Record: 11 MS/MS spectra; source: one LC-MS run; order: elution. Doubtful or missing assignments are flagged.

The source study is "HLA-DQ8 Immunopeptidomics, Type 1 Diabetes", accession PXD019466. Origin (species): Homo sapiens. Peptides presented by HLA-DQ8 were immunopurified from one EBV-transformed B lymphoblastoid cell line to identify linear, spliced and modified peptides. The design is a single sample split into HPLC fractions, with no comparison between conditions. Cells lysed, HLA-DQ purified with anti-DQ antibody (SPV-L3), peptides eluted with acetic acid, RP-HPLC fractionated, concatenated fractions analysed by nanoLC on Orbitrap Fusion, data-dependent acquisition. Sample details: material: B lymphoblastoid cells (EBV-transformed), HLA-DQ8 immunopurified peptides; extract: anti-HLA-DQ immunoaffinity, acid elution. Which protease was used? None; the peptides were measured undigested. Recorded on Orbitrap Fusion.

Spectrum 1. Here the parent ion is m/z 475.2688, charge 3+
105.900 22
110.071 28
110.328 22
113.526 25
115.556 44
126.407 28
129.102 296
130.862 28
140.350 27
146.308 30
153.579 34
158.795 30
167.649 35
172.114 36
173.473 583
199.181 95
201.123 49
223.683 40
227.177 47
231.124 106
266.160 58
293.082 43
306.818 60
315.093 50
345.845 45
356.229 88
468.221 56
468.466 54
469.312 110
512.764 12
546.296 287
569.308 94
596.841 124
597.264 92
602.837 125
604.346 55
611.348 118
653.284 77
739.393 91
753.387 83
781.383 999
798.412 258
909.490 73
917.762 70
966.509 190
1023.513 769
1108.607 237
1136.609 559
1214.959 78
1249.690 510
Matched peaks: b2 +KH at 266.160 | b4 +SD at 468.221 | b5 +E at 597.264 | b7 +AL at 781.383 | b8 +K at 909.490 | b11++ +ILG at 596.841 | b12 +G at 1249.690 | a7 at 753.387 | imm H at 110.071
Proposed sequence: KHSDEALKILGGVG
Assignment confidence: very strong, 99%

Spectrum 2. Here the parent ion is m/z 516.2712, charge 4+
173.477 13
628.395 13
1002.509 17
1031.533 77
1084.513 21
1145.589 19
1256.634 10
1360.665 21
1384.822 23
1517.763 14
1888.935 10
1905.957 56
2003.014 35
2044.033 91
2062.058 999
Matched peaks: y8 at 1084.513 | y10 +YI at 1360.665 | y14 at 1905.957 | y14-NH3 at 1888.935 | precursor++ at 1031.533 | precursor at 2062.058
Proposed sequence: RFLERYIYNREEFAR
Assignment confidence: weak, 60%

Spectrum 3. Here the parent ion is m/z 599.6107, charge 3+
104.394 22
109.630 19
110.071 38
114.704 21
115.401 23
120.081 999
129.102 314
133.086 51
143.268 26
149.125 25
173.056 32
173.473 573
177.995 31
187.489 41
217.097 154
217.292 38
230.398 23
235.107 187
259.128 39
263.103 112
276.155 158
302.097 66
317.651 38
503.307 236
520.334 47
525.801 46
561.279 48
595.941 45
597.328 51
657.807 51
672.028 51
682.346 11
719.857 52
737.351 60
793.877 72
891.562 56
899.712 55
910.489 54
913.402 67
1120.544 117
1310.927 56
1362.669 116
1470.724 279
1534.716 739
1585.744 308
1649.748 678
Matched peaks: y2 +KE at 276.155 | y6 at 737.351 | y9 +FHV at 1120.544 | y11 +EI at 1362.669 | y13 +GD at 1534.716 | b2 +FD at 263.103 | b14 at 1649.748 | y2-NH3 at 259.128 | y13-CH4SO at 1470.724 | y14-CH4SO at 1585.744 | a2 at 235.107 | internal DG at 173.056 | internal GDE at 302.097 | imm H at 110.071 | imm F at 120.081
Proposed sequence: FDGDEIFHVDM(+15.99)AKKE
Assignment confidence: strong, 90%

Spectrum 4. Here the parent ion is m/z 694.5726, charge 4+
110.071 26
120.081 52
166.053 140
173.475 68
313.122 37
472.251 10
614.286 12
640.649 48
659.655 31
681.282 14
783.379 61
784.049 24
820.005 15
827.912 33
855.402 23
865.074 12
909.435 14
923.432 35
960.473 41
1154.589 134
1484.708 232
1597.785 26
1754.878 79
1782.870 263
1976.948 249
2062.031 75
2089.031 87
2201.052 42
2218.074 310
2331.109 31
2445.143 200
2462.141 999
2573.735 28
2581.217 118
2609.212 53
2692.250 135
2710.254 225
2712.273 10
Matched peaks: y1 +M(+15.99) at 166.053 | y2 +F at 313.122 | b4 at 472.251 | b10 at 1154.589 | b13 +SQD at 1484.708 | b14 +L at 1597.785 | b15++ +G at 827.912 | b16 +Q at 1782.870 | b17++ +H at 960.473 | b17+++ at 640.649 | b18 +G at 1976.948 | b18+++ at 659.655 | b21+++ +LEE at 783.379 | b20-H2O at 2201.052 | b21-NH3 at 2331.109 | b22-H2O at 2445.143 | a16 at 1754.878 | imm H at 110.071 | imm F at 120.081
Proposed sequence: RSLDRNLPSDSQDLGQHGLEEDFM(+15.99)
Assignment confidence: strong, 90%

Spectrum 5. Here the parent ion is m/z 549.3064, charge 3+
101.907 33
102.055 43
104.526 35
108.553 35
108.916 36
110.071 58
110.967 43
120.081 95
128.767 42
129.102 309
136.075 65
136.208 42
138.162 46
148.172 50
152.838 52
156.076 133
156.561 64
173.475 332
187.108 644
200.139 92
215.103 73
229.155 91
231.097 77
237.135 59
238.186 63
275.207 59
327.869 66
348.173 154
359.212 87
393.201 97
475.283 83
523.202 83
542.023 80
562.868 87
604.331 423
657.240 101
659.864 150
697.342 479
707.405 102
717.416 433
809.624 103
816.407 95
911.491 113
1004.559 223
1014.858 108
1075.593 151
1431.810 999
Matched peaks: y2 +KK at 275.207 | y4 +EA at 475.283 | y5 +E at 604.331 | y6 +I at 717.416 | y6++ at 359.212 | y9 +SSL at 1004.559 | y10 +A at 1075.593 | y12++ +DK at 659.864 | y13 +L at 1431.810 | b2 +DV at 215.103 | b8 at 816.407 | y1-H2O at 129.102 | y13-H2O++ at 707.405 | b9-H2O at 911.491 | a2 at 187.108 | internal KA at 200.139 | imm E at 102.055
Proposed sequence: DVLDKASSLIEEAKK
Assignment confidence: very strong, 99%

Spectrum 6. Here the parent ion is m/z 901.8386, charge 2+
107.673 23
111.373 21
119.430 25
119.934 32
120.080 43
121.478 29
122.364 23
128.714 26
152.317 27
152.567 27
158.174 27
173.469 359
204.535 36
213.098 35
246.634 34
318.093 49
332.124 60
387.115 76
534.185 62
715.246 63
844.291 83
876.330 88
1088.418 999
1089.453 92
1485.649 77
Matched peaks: y2 +HG at 213.098 | y7 at 844.291 | b3 +SDD at 318.093 | b6 +SFY at 715.246 | b9 +PFE at 1088.418 | b4-H2O at 387.115 | b5-H2O at 534.185 | imm F at 120.080
Proposed sequence: SDDSFYPFEDEEEHG
Assignment confidence: strong, 90%

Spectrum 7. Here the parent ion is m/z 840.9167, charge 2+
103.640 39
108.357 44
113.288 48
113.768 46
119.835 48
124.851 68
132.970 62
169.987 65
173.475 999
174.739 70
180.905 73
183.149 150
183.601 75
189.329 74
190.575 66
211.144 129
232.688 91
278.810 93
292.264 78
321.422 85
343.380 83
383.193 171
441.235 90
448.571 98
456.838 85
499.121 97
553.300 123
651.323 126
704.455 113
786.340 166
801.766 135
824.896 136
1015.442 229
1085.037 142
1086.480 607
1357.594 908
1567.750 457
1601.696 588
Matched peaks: y6 at 786.340 | y8 +TQ at 1015.442 | y9 +A at 1086.480 | y12 +GDV at 1357.594 | y14 +PI at 1567.750 | b2 +LP at 211.144 | a2 at 183.149 | internal PIGD at 383.193 | internal PIGDVA at 553.300
Proposed sequence: LPIGDVATQYFADRD
Assignment confidence: strong, 90%

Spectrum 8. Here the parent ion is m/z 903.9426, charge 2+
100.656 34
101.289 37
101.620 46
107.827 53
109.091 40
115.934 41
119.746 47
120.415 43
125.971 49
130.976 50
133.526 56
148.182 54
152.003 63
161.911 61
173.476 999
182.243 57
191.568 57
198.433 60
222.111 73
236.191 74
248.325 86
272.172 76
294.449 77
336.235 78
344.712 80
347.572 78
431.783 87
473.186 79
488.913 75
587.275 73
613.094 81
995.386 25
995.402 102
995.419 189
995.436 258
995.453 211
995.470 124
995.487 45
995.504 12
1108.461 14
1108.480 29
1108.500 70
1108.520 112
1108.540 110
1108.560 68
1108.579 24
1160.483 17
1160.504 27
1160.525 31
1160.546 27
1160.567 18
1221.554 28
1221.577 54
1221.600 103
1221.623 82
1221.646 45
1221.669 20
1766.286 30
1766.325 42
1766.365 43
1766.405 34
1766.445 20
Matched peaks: y9 at 995.436 | y10 +L at 1108.520 | y11 +I at 1221.600 | b4 at 473.186
Proposed sequence: LDEDIILPSSFERGSE
Assignment confidence: strong, 90%

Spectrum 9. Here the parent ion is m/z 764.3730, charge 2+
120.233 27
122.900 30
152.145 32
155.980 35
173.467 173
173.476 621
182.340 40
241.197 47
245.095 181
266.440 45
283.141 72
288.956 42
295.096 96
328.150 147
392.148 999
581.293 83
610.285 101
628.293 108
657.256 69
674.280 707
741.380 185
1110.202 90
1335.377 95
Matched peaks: y2 +M(+15.99)E at 295.096 | y3 +P at 392.148 | y6 +PGQ at 674.280 | b8 at 741.380 | y3-CH4SO at 328.150 | y6-CH4SO at 610.285 | y6-NH3 at 657.256 | b6-H2O at 581.293 | internal PM(+15.99) at 245.095 | internal PGQ at 283.141
Proposed sequence: EIGLDAAALPGQPM(+15.99)E
Assignment confidence: strong, 90%

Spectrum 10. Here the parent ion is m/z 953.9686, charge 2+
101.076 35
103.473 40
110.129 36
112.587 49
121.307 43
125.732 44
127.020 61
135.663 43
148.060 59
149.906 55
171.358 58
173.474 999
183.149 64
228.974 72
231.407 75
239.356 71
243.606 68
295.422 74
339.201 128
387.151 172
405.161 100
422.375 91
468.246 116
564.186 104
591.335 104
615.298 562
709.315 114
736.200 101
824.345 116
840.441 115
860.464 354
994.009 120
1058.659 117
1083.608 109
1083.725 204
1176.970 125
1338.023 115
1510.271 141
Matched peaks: y1 +E at 148.060 | y3 +QE at 405.161 | y5 +PI at 615.298 | b6 at 709.315 | b7 +D at 824.345 | y3-H2O at 387.151 | internal PIQ at 339.201 | internal PIQE at 468.246
Proposed sequence: (-17.03)-QPKNEEDIEIIPIQEE
Assignment confidence: strong, 90%

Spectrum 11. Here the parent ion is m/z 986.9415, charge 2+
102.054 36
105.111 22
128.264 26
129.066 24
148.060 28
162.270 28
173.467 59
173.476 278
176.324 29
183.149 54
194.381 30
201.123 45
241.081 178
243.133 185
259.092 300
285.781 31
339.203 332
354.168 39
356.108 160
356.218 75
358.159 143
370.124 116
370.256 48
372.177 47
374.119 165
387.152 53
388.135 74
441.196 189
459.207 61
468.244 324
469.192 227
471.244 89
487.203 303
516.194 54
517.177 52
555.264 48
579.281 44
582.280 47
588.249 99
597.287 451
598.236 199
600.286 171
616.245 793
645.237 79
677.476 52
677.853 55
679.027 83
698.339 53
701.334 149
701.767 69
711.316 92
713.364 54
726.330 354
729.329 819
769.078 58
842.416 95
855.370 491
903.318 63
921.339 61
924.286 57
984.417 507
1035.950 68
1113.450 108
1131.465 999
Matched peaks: y1 +E at 148.060 | y7 at 921.339 | y9 +PI at 1131.465 | b2 +EE at 259.092 | b3 +D at 374.119 | b4 +I at 487.203 | b5 +E at 616.245 | b6 +I at 729.329 | b7 +I at 842.416 | y3-H2O at 388.135 | y4-H2O at 517.177 | y7-H2O at 903.318 | y9-H2O at 1113.450 | b2-H2O at 241.081 | b3-H2O at 356.108 | b4-H2O at 469.192 | b5-H2O at 598.236 | b6-H2O at 711.316 | a1 at 102.054 | a4 at 459.207 | a5 at 588.249 | a6 at 701.334 | internal IE at 243.133 | internal PIQ at 339.203 | internal IEI at 356.218 | internal EDI at 358.159 | internal QEE at 387.152 | internal PIQE at 468.244 | internal DIEI at 471.244 | internal QEEE at 516.194 | internal PIQEE at 597.287 | internal PIQEEE at 726.330
Proposed sequence: EEDIEIIPIQEEEEEE
Assignment confidence: very strong, 99%